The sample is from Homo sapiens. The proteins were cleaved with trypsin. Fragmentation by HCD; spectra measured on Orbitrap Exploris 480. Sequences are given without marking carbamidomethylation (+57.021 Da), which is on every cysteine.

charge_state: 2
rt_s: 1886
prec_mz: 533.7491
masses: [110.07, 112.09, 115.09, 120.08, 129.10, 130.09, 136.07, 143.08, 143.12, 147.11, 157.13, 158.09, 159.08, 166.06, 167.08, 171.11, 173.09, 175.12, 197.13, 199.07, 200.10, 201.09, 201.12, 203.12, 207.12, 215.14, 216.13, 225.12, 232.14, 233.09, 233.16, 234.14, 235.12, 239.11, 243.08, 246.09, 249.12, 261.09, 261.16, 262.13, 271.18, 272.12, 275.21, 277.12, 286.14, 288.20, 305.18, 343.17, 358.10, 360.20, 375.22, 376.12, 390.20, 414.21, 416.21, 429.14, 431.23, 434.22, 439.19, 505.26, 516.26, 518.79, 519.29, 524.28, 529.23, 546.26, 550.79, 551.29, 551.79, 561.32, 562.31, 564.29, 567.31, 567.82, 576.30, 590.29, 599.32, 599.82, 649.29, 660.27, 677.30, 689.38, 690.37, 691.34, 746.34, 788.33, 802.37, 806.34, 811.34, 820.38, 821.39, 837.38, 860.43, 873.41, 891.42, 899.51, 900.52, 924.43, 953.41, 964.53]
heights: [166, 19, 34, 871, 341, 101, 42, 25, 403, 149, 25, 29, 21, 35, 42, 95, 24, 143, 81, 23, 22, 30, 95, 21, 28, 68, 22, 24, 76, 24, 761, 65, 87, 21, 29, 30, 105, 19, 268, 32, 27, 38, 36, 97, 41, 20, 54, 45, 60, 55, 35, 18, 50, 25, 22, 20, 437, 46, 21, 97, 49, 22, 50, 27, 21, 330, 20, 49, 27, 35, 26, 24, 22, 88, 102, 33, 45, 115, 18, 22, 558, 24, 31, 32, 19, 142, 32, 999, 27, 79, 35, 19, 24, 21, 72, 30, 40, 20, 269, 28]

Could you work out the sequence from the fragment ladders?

In neutral form, the 2+ precursor at m/z 533.7491 has a mass of 1065.484 Da.

y ladder, starting at 19.018 for water plus a proton, read from the C-terminus:
y1 175.12: +156.10 = R
y2 232.14: +57.02 = G
y3 360.20: +128.06 = Q
y4 431.23: +71.03 = A
y5 546.26: +115.03 = D
y6 677.30: +131.04 = M
y7 806.34: +129.04 = E
y8 953.41: +147.07 = F
From the last y ion up to MH+: 113.08 = L/I

b ions in order from the N-terminus, measured from a proton (1.007):
b2 261.16: +260.15 = a gap (could be F + L/I, in either order)
b3 390.20: +129.04 = E

It matches LFEMDAQGR, which is 1065.491 Da by calculation. Telling L from I takes more than these masses.

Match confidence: almost certain, 99%
Peak assignments:
806.34,y7
120.08,F immonium
233.16,a2
677.30,y6
431.23,y4
546.26,y5
953.41,y8
261.16,b2
175.12,y1
788.33,y7-H2O
249.12,internal FE-CO
277.12,internal FE
232.14,y2
360.20,y3
390.20,b3
343.17,y3-NH3
158.09,y1-NH3
243.08,internal EM-H2O
414.21,y4-NH3
233.09,internal EM-CO
200.10,internal AQ
660.27,y6-NH3
529.23,y5-NH3
261.09,internal EM
112.09,R-NH3 immonium
Looks chimeric with: EDMESVLDK/2 at m/z 533.24, with y1 147.11, y3 375.22, b3 376.12, y5 561.32, y6 690.37